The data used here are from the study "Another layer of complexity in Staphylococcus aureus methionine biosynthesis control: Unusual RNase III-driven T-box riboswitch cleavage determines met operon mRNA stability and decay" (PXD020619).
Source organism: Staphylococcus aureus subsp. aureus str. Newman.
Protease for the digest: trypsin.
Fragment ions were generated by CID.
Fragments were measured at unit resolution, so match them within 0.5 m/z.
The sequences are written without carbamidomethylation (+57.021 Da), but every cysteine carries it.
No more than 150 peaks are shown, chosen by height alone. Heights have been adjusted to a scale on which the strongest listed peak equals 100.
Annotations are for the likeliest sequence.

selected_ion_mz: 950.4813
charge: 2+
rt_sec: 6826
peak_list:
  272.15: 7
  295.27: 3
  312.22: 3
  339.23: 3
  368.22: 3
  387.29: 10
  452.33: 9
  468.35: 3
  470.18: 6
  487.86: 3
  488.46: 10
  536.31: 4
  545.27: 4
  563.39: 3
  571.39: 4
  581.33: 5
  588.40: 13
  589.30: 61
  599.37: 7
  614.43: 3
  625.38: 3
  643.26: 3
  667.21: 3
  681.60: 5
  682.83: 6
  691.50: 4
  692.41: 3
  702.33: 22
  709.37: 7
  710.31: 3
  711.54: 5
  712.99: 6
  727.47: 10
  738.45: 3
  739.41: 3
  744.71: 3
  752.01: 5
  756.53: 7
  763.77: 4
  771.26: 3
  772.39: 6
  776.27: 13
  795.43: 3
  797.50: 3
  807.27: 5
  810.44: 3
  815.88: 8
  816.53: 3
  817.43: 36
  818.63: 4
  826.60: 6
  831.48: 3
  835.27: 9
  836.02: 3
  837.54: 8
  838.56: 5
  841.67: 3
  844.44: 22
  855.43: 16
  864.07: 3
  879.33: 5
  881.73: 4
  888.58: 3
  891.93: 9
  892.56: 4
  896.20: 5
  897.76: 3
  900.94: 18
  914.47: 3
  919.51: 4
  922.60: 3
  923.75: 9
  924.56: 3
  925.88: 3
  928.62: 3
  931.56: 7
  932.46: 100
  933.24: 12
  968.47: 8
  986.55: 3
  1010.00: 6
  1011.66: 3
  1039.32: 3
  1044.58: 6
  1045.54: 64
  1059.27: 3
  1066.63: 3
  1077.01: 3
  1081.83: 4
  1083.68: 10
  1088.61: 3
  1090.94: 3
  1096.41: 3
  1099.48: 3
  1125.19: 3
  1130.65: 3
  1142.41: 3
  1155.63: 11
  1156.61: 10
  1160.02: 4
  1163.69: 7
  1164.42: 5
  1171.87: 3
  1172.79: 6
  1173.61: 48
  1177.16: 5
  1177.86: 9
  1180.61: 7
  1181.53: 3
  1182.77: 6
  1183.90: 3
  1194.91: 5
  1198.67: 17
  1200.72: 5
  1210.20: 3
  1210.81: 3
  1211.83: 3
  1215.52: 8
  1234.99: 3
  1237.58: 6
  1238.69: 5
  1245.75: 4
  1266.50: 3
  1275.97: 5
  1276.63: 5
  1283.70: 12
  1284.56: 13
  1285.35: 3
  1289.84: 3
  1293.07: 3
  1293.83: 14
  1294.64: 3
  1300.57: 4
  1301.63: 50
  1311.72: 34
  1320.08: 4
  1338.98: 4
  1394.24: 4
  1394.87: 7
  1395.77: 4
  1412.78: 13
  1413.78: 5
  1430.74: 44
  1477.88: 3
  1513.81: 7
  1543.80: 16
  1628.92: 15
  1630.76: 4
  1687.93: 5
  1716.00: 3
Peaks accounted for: 272.15 is y2, 339.23 is b4-H2O, 387.29 is y3, 452.33 is b5-H2O, 488.46 is y4, 581.33 is b6-H2O, 589.30 is y5, 599.37 is b6, 702.33 is y6, 709.37 is b7-H2O, 727.47 is b7, 815.88 is y14++, 817.43 is y7, 818.63 is y7 M+1, 837.54 is b8-H2O, 844.44 is y15++, 855.43 is b8, 891.93 is y16-H2O++, 900.94 is y16++, 914.47 is y8-H2O, 932.46 is y8, 968.47 is b9, 1045.54 is y9, 1066.63 is b10-NH3, 1083.68 is b10, 1155.63 is y10-H2O, 1173.61 is y10, 1180.61 is b11-H2O, 1198.67 is b11, 1283.70 is y11-H2O or a12, 1284.56 is y11-NH3, 1293.83 is b12-H2O, 1301.63 is y11, 1311.72 is b12, 1412.78 is b13, 1413.78 is b13 M+1, 1430.74 is y12, 1513.81 is b14, 1543.80 is y13, 1628.92 is b15, 1630.76 is y14, 1716.00 is b16
Possible identities:
1) VLGSLEQQIDDITTDSR[+10.0083] (prob. 99%)
Elemental formula: C72[13C]6H132N18[15N]4O32
Monoisotopic mass: 1898.9461 Da
Matched intensity: 62%
Bond coverage: 16 of 16
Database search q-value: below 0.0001
From protein: UDP-N-acetylmuramoyl-L-alanyl-D-glutamate--L-lysine ligase (murE, P65479)
Organism: Staphylococcus aureus
Measured neutral mass: 1898.948 Da